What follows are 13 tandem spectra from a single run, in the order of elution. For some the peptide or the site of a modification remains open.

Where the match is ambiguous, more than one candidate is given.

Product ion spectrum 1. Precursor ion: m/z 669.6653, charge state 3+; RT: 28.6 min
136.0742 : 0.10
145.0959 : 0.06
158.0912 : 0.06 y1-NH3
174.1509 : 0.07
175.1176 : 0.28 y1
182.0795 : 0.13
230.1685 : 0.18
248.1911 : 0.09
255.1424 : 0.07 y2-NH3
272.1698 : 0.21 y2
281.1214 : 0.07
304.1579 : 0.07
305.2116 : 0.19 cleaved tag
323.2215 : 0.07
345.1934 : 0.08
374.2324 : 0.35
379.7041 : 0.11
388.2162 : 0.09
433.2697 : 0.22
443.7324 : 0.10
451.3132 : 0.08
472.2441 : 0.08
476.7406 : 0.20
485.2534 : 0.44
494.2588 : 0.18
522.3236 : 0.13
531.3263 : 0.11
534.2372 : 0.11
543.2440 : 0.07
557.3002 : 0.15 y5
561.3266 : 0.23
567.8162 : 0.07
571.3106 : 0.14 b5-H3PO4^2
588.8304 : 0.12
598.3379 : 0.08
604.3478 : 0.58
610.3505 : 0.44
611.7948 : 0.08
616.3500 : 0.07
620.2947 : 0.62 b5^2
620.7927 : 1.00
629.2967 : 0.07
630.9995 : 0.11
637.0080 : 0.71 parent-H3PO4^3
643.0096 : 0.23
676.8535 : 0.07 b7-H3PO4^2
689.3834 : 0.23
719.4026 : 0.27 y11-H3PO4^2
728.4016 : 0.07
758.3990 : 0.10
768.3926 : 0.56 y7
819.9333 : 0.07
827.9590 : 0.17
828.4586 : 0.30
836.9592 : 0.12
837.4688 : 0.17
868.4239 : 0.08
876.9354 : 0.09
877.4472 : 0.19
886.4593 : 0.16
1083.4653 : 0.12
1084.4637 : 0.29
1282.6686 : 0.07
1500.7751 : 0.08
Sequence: [+304.2071]-S[+79.9663]PAK[+304.2071]S[+79.9663]PNPSTPR (good, 90%)
Cleavages seen: 4 of 11; Protein: Ribosomal L1 domain-containing protein 1 (RSL1D1, O76021); Organism: Homo sapiens

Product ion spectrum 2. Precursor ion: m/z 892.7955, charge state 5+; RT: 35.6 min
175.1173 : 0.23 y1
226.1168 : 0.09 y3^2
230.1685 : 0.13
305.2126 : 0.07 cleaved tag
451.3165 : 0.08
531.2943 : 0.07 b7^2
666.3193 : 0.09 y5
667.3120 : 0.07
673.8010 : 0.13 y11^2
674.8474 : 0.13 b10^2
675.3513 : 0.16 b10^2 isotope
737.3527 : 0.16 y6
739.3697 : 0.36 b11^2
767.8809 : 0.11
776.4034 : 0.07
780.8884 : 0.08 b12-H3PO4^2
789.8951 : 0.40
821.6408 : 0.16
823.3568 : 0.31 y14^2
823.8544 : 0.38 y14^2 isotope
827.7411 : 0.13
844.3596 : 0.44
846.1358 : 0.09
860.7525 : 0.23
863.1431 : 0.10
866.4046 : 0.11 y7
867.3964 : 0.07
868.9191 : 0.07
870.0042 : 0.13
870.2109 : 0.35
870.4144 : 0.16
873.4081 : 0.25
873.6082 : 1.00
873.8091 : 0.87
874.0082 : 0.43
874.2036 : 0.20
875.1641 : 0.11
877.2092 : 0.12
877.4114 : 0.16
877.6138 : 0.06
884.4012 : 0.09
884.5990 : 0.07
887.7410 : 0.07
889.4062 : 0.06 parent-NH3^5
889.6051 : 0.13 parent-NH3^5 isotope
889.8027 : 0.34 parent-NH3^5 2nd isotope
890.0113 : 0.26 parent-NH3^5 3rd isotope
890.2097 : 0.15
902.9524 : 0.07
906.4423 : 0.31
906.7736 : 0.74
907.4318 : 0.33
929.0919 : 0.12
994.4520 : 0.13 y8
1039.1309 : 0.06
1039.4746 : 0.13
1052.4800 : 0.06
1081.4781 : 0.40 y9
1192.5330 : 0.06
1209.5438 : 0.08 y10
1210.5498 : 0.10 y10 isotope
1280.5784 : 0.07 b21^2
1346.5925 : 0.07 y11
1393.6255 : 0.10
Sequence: [+304.2071]-TDRVGVEASEET[+79.9663]PQTSSSSARPGTPSDHQSQEASQFER (speculative, 25%); [+304.2071]-TDRVGVEASEETPQTS[+79.9663]SSSARPGTPSDHQSQEASQFER (speculative, 15%); [+304.2071]-TDRVGVEASEETPQTSS[+79.9663]SSARPGTPSDHQSQEASQFER (speculative, 15%); [+304.2071]-TDRVGVEASEETPQTSSSS[+79.9663]ARPGTPSDHQSQEASQFER (speculative, 10%)

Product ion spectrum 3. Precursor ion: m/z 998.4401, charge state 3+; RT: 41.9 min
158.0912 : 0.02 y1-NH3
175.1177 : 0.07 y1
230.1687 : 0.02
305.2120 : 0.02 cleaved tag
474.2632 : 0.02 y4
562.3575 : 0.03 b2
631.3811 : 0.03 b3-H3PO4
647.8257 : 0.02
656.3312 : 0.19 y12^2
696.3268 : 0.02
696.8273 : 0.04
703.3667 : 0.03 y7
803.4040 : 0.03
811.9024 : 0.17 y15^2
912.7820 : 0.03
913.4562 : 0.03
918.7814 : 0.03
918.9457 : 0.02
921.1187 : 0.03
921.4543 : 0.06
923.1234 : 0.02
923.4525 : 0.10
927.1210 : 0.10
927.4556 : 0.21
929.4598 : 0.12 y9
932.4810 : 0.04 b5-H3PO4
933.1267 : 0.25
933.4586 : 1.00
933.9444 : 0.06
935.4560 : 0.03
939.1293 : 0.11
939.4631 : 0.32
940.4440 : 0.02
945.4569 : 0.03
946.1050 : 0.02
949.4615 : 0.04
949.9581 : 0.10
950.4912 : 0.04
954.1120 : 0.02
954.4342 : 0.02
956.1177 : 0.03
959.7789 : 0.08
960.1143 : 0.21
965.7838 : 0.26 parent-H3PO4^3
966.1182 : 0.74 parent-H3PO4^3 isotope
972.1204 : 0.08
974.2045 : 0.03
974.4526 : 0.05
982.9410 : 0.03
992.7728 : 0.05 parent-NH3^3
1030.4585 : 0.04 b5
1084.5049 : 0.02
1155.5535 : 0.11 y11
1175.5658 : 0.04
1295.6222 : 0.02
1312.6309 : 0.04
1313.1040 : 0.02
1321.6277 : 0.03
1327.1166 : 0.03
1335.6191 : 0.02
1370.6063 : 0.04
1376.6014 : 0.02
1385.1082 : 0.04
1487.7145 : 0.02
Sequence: [+304.2071]-TRS[+79.9663]WDSSS[+79.9663]PVDRPEPEAASPTTR (tentative, 60%); [+304.2071]-TRS[+79.9663]WDSS[+79.9663]SPVDRPEPEAASPTTR (speculative, 10%); [+304.2071]-TRS[+79.9663]WDS[+79.9663]SSPVDRPEPEAASPTTR (speculative, 10%); [+304.2071]-TRSWDS[+79.9663]SS[+79.9663]PVDRPEPEAASPTTR (speculative, 5%)
Protein: Zinc finger C3HC-type protein 1 (ZC3HC1, Q86WB0); Organism: Homo sapiens

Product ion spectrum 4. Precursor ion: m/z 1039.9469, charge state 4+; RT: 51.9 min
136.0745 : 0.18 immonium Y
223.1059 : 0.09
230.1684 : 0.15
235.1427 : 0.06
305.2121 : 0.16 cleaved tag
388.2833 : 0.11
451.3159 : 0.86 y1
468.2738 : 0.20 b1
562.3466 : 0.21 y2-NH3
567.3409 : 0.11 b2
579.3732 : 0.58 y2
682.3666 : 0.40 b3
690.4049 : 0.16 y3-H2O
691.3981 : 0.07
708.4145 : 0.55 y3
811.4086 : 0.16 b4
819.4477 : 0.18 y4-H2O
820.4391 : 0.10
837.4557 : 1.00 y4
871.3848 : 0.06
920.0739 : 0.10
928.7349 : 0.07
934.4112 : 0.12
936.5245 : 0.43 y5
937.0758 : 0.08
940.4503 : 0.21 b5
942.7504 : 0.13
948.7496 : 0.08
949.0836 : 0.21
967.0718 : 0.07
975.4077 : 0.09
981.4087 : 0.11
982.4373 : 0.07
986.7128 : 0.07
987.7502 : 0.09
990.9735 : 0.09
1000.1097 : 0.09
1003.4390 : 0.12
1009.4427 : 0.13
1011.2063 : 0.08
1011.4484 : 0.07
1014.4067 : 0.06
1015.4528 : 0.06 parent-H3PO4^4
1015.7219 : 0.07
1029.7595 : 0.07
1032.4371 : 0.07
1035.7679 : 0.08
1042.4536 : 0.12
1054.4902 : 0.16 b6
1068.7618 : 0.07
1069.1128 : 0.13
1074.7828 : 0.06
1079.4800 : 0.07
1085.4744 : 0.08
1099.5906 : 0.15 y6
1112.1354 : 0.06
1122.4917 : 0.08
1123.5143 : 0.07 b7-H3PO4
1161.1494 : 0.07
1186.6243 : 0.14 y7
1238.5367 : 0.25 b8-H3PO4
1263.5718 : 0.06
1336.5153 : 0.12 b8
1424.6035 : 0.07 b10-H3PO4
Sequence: [+304.2071]-YVDEENS[+79.9663]DGETS[+79.9663]NHRLQETSSQSYVEEQK[+304.2071] (speculative, 30%); [+304.2071]-YVDEENS[+79.9663]DGETSNHRLQETS[+79.9663]SQSYVEEQK[+304.2071] (speculative, 20%); [+304.2071]-YVDEENS[+79.9663]DGETSNHRLQETSS[+79.9663]QSYVEEQK[+304.2071] (speculative, 20%); [+304.2071]-YVDEENS[+79.9663]DGETSNHRLQET[+79.9663]SSQSYVEEQK[+304.2071] (speculative, 10%)

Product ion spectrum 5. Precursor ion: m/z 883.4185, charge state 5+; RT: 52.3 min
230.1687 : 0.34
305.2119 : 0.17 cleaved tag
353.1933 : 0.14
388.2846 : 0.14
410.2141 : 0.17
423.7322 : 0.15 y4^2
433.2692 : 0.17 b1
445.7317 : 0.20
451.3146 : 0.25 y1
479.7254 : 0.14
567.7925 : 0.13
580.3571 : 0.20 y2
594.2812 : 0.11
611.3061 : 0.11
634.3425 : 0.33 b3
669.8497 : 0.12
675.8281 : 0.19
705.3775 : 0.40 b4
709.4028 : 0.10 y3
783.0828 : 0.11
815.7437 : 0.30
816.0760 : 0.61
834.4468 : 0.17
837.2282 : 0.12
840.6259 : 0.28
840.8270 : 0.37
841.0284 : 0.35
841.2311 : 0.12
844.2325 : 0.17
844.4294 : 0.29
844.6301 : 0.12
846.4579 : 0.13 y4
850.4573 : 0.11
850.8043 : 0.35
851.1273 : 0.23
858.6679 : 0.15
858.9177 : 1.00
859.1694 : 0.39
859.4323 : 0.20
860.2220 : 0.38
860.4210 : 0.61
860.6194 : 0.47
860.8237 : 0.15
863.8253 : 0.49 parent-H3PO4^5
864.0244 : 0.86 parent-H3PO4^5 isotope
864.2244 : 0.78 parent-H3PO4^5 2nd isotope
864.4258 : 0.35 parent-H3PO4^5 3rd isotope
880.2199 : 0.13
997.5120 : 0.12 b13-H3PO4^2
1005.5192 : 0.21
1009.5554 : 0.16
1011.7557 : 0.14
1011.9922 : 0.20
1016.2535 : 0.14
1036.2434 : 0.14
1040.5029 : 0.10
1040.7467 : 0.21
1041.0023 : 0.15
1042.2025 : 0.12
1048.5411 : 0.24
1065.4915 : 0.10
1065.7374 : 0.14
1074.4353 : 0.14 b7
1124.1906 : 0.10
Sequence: [+304.2071]-QSNAS[+79.9663]SDVEVEEK[+304.2071]ETS[+79.9663]VSK[+304.2071]EDTDHEEK[+304.2071] (speculative, 15%); [+304.2071]-QSNASS[+79.9663]DVEVEEK[+304.2071]ETS[+79.9663]VSK[+304.2071]EDTDHEEK[+304.2071] (speculative, 15%); [+304.2071]-QSNAS[+79.9663]SDVEVEEK[+304.2071]ETSVS[+79.9663]K[+304.2071]EDTDHEEK[+304.2071] (speculative, 15%); [+304.2071]-QSNASS[+79.9663]DVEVEEK[+304.2071]ETSVS[+79.9663]K[+304.2071]EDTDHEEK[+304.2071] (speculative, 15%)

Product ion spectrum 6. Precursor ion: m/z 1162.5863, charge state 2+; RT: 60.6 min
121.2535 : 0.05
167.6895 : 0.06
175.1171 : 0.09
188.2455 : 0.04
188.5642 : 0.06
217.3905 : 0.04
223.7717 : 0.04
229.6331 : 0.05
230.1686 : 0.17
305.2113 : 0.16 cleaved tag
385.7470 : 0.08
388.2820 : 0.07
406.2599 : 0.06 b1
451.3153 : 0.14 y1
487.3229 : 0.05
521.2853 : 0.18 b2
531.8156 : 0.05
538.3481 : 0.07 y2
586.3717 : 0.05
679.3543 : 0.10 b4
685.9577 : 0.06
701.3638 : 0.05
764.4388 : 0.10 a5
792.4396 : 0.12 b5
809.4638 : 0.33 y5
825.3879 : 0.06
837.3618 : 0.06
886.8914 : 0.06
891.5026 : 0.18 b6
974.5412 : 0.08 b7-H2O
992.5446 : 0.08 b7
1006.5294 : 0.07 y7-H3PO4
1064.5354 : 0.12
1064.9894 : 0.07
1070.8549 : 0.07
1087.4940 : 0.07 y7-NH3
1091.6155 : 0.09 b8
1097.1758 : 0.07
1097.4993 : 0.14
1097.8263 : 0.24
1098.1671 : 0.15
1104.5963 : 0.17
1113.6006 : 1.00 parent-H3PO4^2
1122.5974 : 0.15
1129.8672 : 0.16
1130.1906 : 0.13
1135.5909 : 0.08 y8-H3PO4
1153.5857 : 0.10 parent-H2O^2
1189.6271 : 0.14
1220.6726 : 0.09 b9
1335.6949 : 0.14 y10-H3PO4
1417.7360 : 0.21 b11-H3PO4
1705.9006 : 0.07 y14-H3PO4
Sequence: [+304.2071]-TDTGIVTVEQS[+79.9663]PSSSK[+304.2071] (firm, 99%)
Cleavages seen: 11 of 15; Protein: Biorientation of chromosomes in cell division protein 1-like 1 (BOD1L1, Q8NFC6); Organism: Homo sapiens

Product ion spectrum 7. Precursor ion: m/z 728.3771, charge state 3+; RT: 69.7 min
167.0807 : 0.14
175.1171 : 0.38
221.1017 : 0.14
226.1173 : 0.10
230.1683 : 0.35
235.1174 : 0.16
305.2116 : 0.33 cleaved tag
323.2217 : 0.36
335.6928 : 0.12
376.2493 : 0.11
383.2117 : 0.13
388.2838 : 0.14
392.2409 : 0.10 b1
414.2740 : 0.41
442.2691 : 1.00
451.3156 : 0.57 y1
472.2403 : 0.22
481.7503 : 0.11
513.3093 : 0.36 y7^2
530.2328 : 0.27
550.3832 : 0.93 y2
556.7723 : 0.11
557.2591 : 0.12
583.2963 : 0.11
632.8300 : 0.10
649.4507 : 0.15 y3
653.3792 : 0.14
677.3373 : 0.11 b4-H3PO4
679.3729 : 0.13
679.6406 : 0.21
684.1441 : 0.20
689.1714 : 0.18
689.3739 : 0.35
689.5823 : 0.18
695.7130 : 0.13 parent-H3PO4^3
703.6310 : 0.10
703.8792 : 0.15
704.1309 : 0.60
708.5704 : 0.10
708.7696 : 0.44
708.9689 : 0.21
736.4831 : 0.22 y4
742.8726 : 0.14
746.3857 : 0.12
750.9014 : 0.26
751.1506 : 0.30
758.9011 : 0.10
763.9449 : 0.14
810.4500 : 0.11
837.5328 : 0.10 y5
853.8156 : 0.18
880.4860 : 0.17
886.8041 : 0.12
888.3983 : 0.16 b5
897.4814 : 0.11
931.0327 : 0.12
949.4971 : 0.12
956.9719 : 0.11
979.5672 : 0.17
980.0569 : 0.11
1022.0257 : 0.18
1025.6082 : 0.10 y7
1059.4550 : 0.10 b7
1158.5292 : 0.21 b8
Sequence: [+304.2071]-SSS[+79.9663]ELNGVSTTSVVK[+304.2071] (fair, 65%); [+304.2071]-SS[+79.9663]SELNGVSTTSVVK[+304.2071] (speculative, 35%)
Protein: Endophilin-A3 (SH3GL3, Q99963); Organism: Homo sapiens

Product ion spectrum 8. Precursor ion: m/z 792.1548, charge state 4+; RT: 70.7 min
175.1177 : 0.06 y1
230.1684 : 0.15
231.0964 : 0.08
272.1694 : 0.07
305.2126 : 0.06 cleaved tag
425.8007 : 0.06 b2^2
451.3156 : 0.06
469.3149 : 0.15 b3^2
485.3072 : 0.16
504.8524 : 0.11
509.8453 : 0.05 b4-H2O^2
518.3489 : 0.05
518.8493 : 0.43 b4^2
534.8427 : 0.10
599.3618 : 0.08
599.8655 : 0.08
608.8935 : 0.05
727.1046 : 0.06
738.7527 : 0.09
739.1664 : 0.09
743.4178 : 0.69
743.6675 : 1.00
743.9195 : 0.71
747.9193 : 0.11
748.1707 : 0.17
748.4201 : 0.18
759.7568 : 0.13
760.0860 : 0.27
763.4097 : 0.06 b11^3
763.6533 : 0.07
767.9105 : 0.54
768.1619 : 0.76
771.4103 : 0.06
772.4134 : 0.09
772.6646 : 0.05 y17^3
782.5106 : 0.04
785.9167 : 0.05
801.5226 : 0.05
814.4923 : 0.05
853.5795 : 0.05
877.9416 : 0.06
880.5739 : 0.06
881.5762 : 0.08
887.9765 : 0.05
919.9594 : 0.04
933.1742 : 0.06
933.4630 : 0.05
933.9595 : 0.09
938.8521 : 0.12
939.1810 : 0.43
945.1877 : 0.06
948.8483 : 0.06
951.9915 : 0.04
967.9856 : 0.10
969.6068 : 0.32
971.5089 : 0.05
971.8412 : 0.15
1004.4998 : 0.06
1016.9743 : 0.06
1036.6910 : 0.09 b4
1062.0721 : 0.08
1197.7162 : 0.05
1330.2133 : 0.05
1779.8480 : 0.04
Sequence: [+304.2071]-K[+304.2071]LSVS[+79.9663]ENK[+304.2071]ES[+79.9663]LTEDASEAR (speculative, 20%); [+304.2071]-K[+304.2071]LSVSENK[+304.2071]ES[+79.9663]LTEDAS[+79.9663]EAR (speculative, 20%); [+304.2071]-K[+304.2071]LSVSENK[+304.2071]ES[+79.9663]LT[+79.9663]EDASEAR (speculative, 15%); [+304.2071]-K[+304.2071]LSVSENK[+304.2071]ESLT[+79.9663]EDAS[+79.9663]EAR (speculative, 10%)

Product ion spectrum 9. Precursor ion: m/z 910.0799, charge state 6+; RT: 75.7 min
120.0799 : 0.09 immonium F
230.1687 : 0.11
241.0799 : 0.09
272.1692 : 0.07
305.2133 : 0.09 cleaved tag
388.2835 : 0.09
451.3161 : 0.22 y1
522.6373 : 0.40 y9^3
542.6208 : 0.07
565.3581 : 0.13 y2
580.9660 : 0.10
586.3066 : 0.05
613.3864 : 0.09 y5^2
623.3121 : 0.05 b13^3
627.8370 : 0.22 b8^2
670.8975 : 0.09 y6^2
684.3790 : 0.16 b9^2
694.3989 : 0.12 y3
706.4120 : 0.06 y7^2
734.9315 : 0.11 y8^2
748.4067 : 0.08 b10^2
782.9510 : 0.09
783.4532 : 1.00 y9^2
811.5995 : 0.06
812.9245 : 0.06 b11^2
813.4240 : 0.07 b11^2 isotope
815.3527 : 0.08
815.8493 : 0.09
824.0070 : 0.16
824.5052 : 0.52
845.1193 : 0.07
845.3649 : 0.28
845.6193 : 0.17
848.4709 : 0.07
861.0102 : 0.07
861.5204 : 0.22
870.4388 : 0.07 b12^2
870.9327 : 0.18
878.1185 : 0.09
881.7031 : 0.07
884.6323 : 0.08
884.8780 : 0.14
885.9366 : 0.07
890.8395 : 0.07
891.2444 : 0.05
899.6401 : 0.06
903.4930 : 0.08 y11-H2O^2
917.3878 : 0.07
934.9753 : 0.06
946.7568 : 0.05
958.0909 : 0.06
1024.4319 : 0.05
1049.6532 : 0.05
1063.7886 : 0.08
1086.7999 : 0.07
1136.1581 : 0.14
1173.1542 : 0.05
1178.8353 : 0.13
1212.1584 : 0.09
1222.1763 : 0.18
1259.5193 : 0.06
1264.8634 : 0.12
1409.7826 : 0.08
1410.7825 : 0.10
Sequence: [+304.2071]-LLRDDEAHLQEDQGEEEC[+57.0215]FHDC[+57.0215]S[+79.9663]ASFEEEPGADK[+304.2071]VENK[+304.2071] (tentative, 45%); [+304.2071]-LLRDDEAHLQEDQGEEEC[+57.0215]FHDC[+57.0215]SAS[+79.9663]FEEEPGADK[+304.2071]VENK[+304.2071] (tentative, 40%)
Protein: Tetratricopeptide repeat protein 1 (TTC1, Q99614); Organism: Homo sapiens

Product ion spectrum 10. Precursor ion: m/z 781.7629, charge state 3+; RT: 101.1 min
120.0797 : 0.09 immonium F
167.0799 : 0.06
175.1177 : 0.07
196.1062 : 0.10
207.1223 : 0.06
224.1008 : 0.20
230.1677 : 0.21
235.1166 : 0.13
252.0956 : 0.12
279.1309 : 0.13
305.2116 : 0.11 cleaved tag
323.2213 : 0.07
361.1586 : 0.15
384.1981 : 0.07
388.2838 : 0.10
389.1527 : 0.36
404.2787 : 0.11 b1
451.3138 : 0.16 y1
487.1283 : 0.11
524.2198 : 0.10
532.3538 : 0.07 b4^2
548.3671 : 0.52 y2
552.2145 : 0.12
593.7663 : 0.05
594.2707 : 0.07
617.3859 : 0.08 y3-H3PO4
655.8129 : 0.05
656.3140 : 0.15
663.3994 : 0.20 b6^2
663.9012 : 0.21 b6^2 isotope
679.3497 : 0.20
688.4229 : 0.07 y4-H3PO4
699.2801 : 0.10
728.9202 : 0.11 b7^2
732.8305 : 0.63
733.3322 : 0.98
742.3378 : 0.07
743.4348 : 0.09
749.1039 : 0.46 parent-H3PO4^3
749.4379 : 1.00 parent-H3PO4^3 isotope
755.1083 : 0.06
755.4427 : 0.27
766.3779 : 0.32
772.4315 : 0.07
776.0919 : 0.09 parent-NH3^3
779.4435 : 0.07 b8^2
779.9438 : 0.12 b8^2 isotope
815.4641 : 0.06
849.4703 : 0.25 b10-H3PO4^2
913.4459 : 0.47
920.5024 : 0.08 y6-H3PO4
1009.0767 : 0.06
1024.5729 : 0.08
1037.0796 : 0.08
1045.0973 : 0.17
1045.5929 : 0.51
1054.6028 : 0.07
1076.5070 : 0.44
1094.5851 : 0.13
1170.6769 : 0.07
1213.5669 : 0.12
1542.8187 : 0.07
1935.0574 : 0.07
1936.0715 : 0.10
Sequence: [+304.2071]-VK[+304.2071]LNFDMTAS[+79.9663]PK[+304.2071] (firm, 99%)
Cleavages seen: 7 of 11; Protein: MYND-type zinc finger-containing chromatin reader ZMYND8 (ZMYND8, Q9ULU4); Organism: Homo sapiens

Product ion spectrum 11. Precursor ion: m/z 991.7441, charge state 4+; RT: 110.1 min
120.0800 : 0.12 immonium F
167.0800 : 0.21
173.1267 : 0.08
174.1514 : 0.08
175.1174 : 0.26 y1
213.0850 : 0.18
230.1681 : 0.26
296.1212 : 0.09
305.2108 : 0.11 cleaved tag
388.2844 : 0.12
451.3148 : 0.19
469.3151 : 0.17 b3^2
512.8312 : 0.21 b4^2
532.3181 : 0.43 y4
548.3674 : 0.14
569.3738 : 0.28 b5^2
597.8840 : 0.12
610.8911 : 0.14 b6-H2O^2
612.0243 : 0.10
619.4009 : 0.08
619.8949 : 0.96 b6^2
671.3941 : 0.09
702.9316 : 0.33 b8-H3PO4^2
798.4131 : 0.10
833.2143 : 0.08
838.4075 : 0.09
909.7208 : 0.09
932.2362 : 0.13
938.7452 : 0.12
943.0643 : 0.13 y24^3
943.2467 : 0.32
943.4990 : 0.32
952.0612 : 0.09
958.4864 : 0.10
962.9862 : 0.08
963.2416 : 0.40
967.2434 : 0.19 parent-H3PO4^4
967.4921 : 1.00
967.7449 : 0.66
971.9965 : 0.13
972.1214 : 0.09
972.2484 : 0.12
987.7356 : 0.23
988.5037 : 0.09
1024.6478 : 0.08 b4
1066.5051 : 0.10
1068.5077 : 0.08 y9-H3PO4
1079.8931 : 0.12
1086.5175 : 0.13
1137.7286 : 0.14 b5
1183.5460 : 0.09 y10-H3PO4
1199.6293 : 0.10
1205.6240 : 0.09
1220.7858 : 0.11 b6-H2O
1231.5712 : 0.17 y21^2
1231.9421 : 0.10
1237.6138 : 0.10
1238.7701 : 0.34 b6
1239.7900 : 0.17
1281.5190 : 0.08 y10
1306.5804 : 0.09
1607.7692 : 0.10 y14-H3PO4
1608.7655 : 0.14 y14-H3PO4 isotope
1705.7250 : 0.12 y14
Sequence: [+304.2071]-K[+304.2071]TVSLTPS[+79.9663]PTTQVETPDLVDHDNTS[+79.9663]PLFR (fair, 75%); [+304.2071]-K[+304.2071]TVSLTPS[+79.9663]PTTQVETPDLVDHDNT[+79.9663]SPLFR (speculative, 5%)
Protein: Tyrosine-protein phosphatase non-receptor type 12 (PTPN12, Q05209); Organism: Homo sapiens

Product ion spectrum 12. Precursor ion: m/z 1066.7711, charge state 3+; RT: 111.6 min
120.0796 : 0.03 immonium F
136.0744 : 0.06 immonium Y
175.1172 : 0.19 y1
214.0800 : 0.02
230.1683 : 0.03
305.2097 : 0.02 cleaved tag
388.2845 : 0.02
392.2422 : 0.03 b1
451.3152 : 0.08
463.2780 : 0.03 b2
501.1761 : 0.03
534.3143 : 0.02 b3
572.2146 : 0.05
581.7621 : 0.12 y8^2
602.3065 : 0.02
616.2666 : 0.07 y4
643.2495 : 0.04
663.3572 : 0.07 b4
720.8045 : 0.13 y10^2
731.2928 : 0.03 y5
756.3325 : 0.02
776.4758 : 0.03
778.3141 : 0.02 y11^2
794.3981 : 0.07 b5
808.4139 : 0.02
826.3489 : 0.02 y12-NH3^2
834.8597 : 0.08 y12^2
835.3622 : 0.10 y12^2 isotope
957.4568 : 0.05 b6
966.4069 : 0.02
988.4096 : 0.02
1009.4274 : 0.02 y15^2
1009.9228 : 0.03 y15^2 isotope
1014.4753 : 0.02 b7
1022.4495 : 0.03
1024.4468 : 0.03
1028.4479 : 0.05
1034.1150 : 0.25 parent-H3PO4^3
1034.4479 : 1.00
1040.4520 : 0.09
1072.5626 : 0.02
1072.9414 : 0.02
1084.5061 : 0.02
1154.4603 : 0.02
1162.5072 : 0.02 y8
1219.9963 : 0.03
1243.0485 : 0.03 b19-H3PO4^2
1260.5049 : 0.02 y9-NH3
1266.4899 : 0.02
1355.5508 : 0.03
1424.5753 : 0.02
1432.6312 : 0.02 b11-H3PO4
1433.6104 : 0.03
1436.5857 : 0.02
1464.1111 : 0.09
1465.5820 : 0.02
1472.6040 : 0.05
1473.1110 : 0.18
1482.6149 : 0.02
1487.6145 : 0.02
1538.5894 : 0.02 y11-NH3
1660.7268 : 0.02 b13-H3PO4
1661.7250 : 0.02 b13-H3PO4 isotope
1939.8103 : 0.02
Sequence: [+304.2071]-SAAEMYGS[+79.9663]SFDLDYDFQRDYYDR (good, 85%); [+304.2071]-SAAEMYGSS[+79.9663]FDLDYDFQRDYYDR (speculative, 10%)
Cleavages seen: 15 of 22

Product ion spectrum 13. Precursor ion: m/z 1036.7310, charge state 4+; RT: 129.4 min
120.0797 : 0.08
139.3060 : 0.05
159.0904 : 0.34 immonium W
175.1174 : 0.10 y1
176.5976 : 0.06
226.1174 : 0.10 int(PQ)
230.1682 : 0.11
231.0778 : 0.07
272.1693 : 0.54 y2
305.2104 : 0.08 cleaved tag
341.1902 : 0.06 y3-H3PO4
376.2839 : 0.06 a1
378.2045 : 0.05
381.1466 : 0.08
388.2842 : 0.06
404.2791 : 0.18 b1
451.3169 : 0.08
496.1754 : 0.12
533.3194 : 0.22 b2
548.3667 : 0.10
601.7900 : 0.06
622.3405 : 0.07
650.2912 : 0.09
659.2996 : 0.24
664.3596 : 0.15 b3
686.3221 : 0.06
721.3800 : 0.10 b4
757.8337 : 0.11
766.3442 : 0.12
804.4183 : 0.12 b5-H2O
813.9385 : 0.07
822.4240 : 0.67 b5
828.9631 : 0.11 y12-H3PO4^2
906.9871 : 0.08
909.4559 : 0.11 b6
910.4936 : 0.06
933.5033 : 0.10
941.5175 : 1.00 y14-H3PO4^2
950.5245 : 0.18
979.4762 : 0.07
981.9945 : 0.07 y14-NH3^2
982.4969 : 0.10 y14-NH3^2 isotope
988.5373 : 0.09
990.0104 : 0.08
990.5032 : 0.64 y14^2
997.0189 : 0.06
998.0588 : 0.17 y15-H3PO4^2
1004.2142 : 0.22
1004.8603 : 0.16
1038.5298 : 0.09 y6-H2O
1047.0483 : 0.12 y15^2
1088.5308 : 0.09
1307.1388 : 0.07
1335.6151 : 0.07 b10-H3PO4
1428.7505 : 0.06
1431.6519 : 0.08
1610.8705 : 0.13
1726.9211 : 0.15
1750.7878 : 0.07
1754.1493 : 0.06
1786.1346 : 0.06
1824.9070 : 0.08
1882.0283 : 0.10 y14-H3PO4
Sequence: [+304.2071]-VEMGTSS[+79.9663]QNDVDMSWIPQETLNQINK[+304.2071]AS[+79.9663]PR (fair, 75%); [+304.2071]-VEMGTSSQNDVDMS[+79.9663]WIPQETLNQINK[+304.2071]AS[+79.9663]PR (speculative, 10%)

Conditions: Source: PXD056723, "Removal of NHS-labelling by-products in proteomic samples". The study covers Homo sapiens and Bos taurus. The study develops a post-labelling treatment to reverse over-labelling of serine, threonine and tyrosine residues by NHS-ester isobaric (TMT) reagents, aiming to improve identification and quantitation. A BSA/casein digest was treated with methanol, ammonium hydroxide, hydroxylamine or methylamine, and TMTpro-labelled Expi293 human cell peptides were quenched with Tris, hydroxylamine or methylamine, then pooled and phospho-enriched to test compatibility with phosphopeptides. Recorded for this sample: strain: Expi293; material: cell line tryptic peptides; treatment: pooled quench conditions; extract: phosphopeptide enriched (Zr IMAC); pooled channels: Tris, hydroxylamine, methylamine quench. The protease used was trypsin. Spectra were acquired by HCD fragmentation; the instrument was Orbitrap Ascend.